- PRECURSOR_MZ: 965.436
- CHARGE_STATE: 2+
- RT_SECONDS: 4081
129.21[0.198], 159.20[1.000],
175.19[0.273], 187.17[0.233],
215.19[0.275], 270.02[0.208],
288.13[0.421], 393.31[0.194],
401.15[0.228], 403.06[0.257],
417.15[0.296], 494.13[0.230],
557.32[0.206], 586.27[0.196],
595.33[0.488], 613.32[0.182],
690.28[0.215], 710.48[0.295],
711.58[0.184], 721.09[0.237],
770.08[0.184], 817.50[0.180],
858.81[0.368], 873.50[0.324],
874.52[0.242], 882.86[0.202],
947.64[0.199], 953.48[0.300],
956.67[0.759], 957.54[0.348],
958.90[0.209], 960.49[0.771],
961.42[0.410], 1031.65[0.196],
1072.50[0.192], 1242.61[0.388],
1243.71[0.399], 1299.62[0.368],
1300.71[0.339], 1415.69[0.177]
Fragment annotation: [(175.19, "y1 +R"), (393.31, "y3 +AF"), (494.13, "y4 +T"), (595.33, "y5 +T"), (710.48, "y6 +D"), (873.50, "y7 +Y"), (960.49, "y8 +S"), (1031.65, "y9 +A"), (1242.61, "y11 +PN"), (1299.62, "y12 +G"), (858.81, "y15^2+ +WDD"), (215.19, "b2 +IT"), (401.15, "b3 +W"), (613.32, "b5-18"), (953.48, "b9-17"), (187.17, "a2"), (956.67, "prec-18^2+"), (159.20, "Imm-W"), (961.42, "y8 isotope"), (1300.71, "y12 isotope")]
Leading candidate: ITWDDGPNASYDTTAFR, confident, 99%
Elemental formula: C85H120N22O30
Share of listed intensity explained: 62%
Backbone bonds with an ion: 12 of 16
Precursor neutral mass: 1928.857 Da

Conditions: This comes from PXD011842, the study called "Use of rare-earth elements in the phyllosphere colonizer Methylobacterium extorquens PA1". The sample was prepared from Methylorubrum extorquens PA1. Sample details: strain: PA1; material: bacterial cells. Enzymatic digestion was performed using trypsin. Spectra were acquired by HCD fragmentation; the instrument was Orbitrap Fusion. Low-resolution MS/MS; allow 0.5 m/z on fragment masses.